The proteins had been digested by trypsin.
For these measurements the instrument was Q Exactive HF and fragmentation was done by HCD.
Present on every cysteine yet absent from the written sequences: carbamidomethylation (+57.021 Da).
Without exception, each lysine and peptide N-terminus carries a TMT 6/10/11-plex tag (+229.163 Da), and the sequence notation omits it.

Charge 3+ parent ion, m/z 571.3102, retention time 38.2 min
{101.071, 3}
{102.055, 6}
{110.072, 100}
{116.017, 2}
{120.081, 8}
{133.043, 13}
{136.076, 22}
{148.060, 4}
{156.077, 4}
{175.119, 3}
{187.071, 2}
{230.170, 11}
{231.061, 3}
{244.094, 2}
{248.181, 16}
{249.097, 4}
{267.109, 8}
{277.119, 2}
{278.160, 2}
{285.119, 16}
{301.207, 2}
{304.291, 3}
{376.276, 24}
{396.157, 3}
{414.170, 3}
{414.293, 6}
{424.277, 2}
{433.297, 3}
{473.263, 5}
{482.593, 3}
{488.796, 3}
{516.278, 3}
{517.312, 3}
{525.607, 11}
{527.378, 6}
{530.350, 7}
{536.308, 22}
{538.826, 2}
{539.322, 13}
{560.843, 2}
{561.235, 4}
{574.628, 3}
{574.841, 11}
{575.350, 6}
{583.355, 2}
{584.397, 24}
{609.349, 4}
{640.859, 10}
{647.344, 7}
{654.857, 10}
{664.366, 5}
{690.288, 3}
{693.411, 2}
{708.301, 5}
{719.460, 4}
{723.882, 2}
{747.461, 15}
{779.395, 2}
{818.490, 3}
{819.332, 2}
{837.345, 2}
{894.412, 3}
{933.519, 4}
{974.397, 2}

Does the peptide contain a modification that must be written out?
No, none to report.

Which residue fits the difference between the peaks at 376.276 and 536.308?
The gap comes to 160.032. The residue that fits is cysteine (C) with carbamidomethylation, residue mass 160.031.

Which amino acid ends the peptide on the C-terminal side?
K = lysine.

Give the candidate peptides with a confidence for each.
ALLGYADDQCK (0.99)

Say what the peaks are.
376.276 [y1], 536.308 [y2], 664.366 [y3], 779.395 [y4], 894.412 [y5], 301.207 [b1], 414.293 [b2], 527.378 [b3], 584.397 [b4], 747.461 [b5], 818.490 [b6], 933.519 [b7], 647.344 [y3-NH3], 101.071 [immonium Q], 133.043 [immonium C(cam)], 136.076 [immonium Y], 230.170 [whole tag]